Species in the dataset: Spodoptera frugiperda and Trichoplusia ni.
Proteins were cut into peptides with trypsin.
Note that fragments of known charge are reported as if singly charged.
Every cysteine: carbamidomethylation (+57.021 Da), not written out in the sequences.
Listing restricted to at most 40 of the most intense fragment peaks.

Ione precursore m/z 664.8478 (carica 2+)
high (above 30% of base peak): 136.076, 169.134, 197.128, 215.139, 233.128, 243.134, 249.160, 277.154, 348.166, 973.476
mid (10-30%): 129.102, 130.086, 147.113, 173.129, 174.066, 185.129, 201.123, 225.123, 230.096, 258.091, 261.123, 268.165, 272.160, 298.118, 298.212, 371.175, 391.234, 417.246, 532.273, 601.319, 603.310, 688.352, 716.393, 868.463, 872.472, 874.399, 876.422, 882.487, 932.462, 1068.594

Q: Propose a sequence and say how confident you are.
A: {"EILPCLADGGGVK": 0.99}

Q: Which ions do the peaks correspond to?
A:
y1-H2O+	129.10
y1-NH3+	130.09
y1+	147.11
a2+	215.14
b2-H2O+	225.12
b2+	243.13
int. LPC	371.18
y5+	417.25
y6+	532.27
y7+	603.31
y8+	716.39
y9+	876.42
y10+	973.48

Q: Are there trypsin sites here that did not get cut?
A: Missed cleavages: none.

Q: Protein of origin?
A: SFRICE_001523 (SFRICE_001523, A0A2H1VGH6, Spodoptera frugiperda), residues 125 to 137 (other genes whose proteins hold it: 1).

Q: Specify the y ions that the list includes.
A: y1, y5, y6, y7, y8, y9 and y10.

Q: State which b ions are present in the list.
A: b2.